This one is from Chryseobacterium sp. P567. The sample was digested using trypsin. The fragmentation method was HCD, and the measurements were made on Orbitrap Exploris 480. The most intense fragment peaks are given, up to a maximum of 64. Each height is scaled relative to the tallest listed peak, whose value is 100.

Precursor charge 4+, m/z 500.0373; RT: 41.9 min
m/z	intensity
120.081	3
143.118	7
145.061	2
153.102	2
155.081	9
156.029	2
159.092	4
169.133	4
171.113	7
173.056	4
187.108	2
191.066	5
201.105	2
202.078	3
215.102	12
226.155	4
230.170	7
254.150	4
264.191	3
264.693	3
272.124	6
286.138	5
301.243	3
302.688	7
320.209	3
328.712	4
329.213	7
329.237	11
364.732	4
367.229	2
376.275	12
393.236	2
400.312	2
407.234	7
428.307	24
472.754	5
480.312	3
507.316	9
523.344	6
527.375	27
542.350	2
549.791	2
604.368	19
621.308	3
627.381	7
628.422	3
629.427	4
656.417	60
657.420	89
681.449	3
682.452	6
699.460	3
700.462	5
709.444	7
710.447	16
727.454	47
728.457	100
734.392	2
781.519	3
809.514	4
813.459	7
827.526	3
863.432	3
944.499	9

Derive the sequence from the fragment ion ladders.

The precursor has m/z 500.0373 and charge 4+, which gives a neutral mass of 1996.120 Da.

From the C-terminus, the y series, with water plus one proton (19.018) as its origin:
y1 376.275: +357.257 = K(+229.16)
y2 507.316: +131.041 = M
y3 604.368: +97.052 = P
Last y -> MH+ (whole peptide): 1392.76 = a gap of unknown composition

b-ion series, N-terminus onward, starting at 1.007 (a proton):
b1 367.229: +366.222 = H with the terminal +229.16
b2 480.312: +113.083 = L/I
b3 627.381: +147.069 = F
b4 813.459: +186.078 = W
b5 944.499: +131.040 = M

From b 944.499, y 604.368 and the neutral mass: 449.27 = a gap of unknown composition

These steps get as far as (+229.16)-HLFWM<gap 449.27>PMK(+229.16), leaving the gaps open. Read L as L or I.

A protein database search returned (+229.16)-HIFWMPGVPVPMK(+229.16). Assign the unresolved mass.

449.27: PGVPV, 449.264 by calculation
Peptide mass: 1996.120 Da (calculated).

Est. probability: 0.99
Explained peaks: 376.275 y1, 507.316 y2, 604.368 y3, 302.688 y3^2, 367.229 b1, 480.312 b2, 627.381 b3, 813.459 b4, 407.234 b4^2, 944.499 b5, 472.754 b5^2, 549.791 b7^2, 120.081 imm(F), 159.092 imm(W), 230.170 whole tag